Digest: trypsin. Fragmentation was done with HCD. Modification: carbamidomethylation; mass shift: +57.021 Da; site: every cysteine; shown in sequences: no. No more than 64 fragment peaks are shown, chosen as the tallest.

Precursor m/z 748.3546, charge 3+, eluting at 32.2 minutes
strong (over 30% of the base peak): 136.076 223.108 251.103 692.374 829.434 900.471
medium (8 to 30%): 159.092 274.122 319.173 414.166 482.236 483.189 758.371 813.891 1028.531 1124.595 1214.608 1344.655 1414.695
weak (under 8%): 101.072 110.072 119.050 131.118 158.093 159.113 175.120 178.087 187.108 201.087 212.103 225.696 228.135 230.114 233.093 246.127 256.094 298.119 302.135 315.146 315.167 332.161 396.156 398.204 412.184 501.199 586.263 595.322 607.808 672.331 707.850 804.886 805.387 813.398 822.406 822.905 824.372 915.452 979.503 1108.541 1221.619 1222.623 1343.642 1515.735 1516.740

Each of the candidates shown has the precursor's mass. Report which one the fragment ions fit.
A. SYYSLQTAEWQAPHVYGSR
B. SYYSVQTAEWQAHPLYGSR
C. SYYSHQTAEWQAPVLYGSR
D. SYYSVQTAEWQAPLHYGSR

Choose B, SYYSVQTAEWQAHPLYGSR. Match counts for b and y ions: 7 for A, 21 for B, 8 for C and 19 for D.

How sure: 99%
Matched peaks: 223.11 (a2) | 692.37 (y6) | 136.08 (imm(Y)) | 251.10 (b2) | 829.43 (y7) | 900.47 (y8) | 1028.53 (y9) | 1214.61 (y10) | 483.19 (b4-H2O) | 758.37 (y13²⁺) | 813.89 (y14-NH3²⁺) | 482.24 (y4) | 319.17 (y3) | 159.09 (imm(W)) | 1344.66 (y11+i) | 414.17 (b3) | 1414.70 (y12) | 1343.64 (y11) | 707.85 (y12²⁺) | 607.81 (y10²⁺) | 212.10 (int. QT-H2O) | 1516.74 (y13+i) | 228.14 (int. VQ) | 813.40 (y14-H2O²⁺) | 159.11 (int. SV-CO) | 501.20 (b4) | 315.17 (int. SVQ) | 233.09 (b2-H2O) | 101.07 (imm(Q)) | 1515.74 (y13) | 230.11 (int. QT) | 187.11 (int. SV) | 302.14 (int. TAE) | 595.32 (y5) | 175.12 (y1) | 822.91 (y14²⁺+i) | 110.07 (imm(H)) | 915.45 (y16²⁺) | 672.33 (y11²⁺) | 822.41 (y14²⁺) | 201.09 (int. AE) | 396.16 (b3-H2O) | 158.09 (y1-NH3) | 315.15 (int. WQ)